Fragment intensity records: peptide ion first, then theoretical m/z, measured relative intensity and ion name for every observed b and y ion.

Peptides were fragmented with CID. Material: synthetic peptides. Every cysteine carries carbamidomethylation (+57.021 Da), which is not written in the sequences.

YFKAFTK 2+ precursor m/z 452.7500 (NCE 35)
(147.113, 4)(y1) (248.160, 5)(y2) (297.684, 3)(y5^2) (311.139, 16)(b2) (371.218, 13)(y6^2)
(395.229, 6)(y3) (439.234, 2)(b3) (466.266, 29)(y4) (510.271, 4)(b4) (594.361, 100)(y5)
(657.340, 5)(b5) (741.429, 20)(y6) (758.387, 11)(b6)

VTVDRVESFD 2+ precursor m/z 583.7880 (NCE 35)
(201.123, 8)(b2) (281.113, 21)(y2) (300.192, 2)(b3) (368.145, 25)(y3) (400.219, 2)(b7^2)
(415.219, 5)(b4) (434.196, 4)(y7^2) (443.735, 6)(b8^2) (483.730, 17)(y8^2) (497.188, 14)(y4)
(517.269, 61)(b9^2) (534.254, 8)(y9^2) (571.320, 9)(b5) (596.256, 5)(y5) (670.388, 32)(b6)
(752.357, 9)(y6) (799.431, 100)(b7) (867.384, 20)(y7) (886.463, 49)(b8) (966.453, 50)(y8)
(1033.531, 9)(b9) (1067.500, 6)(y9)

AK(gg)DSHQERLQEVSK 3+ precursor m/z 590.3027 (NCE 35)
(234.145, 8)(y2) (314.182, 8)(b2) (333.213, 10)(y3) (429.209, 10)(b3) (430.253, 8)(y7^2)
(455.704, 2)(b7^2) (462.256, 2)(y4) (494.775, 6)(y8^2) (516.241, 2)(b4) (533.755, 3)(b8^2)
(558.804, 14)(y9^2) (627.333, 14)(y10^2) (653.300, 7)(b5) (654.326, 8)(b10^2) (670.849, 62)(y11^2)
(703.398, 3)(y6) (718.847, 25)(b11^2) (728.363, 100)(y12^2) (768.382, 22)(b12^2) (781.359, 3)(b6)
(811.898, 25)(b13^2) (849.432, 4)(y13^2) (859.500, 1)(y7) (910.401, 2)(b7) (988.542, 1)(y8)

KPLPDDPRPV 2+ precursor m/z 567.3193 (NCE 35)
(339.239, 2)(b3) (468.293, 100)(y4) (503.272, 2)(y9^2) (508.780, 2)(b9^2) (551.319, 3)(b5)
(666.346, 86)(b6) (795.400, 6)(y7) (908.484, 2)(y8) (1005.536, 2)(y9)

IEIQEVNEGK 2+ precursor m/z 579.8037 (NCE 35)
(204.134, 6)(y2) (243.134, 49)(b2) (333.177, 5)(y3) (356.218, 15)(b3) (402.198, 2)(y7^2)
(447.220, 24)(y4) (458.740, 50)(y8^2) (484.277, 9)(b4) (523.262, 8)(y9^2) (546.288, 21)(y5)
(613.319, 10)(b5) (675.331, 35)(y6) (712.388, 13)(b6) (803.389, 43)(y7) (826.430, 5)(b7)
(916.473, 100)(y8) (955.473, 9)(b8) (1012.495, 4)(b9) (1045.516, 6)(y9)

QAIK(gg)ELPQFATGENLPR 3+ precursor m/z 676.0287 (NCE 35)
(272.172, 27)(y2) (313.187, 5)(b3) (314.674, 1)(y5^2) (385.256, 10)(y3) (393.709, 7)(y7^2)
(429.227, 4)(y8^2) (447.756, 2)(b7^2) (499.299, 16)(y4) (502.762, 26)(y9^2) (511.785, 6)(b8^2)
(555.325, 8)(b4) (566.791, 4)(y10^2) (585.319, 12)(b9^2) (615.317, 100)(y11^2) (620.838, 16)(b10^2)
(628.341, 19)(y5) (684.367, 3)(b5) (685.363, 65)(y6) (699.872, 4)(b12^2) (736.381, 6)(y13^2)
(764.394, 4)(b13^2) (786.410, 75)(y7) (797.452, 25)(b6) (821.415, 6)(b14^2) (857.448, 54)(y8)
(877.957, 23)(b15^2) (894.504, 1)(b7) (913.992, 20)(y15^2) (926.484, 3)(b16^2) (949.510, 3)(y16^2)
(1004.516, 23)(y9) (1022.563, 3)(b8) (1132.575, 2)(y10) (1229.627, 1)(y11)

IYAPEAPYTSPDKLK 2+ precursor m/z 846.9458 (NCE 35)
(260.197, 1)(y2) (277.155, 5)(b2) (348.192, 4)(b3) (388.292, 5)(y3) (445.245, 1)(b4)
(503.319, 1)(y4) (524.787, 2)(y9^2) (560.306, 12)(y10^2) (574.287, 4)(b5) (600.372, 11)(y5)
(624.827, 3)(y11^2) (645.324, 12)(b6) (673.354, 100)(y12^2) (687.404, 7)(y6) (708.872, 63)(y13^2)
(717.351, 1)(b13^2) (742.377, 2)(b7) (788.451, 6)(y7) (790.404, 7)(y14^2) (905.440, 2)(b8)
(951.515, 2)(y8) (1006.488, 1)(b9) (1048.567, 71)(y9) (1093.520, 4)(b10) (1119.604, 22)(y10)
(1248.647, 3)(y11) (1305.600, 1)(b12) (1345.700, 26)(y12) (1416.737, 5)(y13) (1546.779, 3)(b14)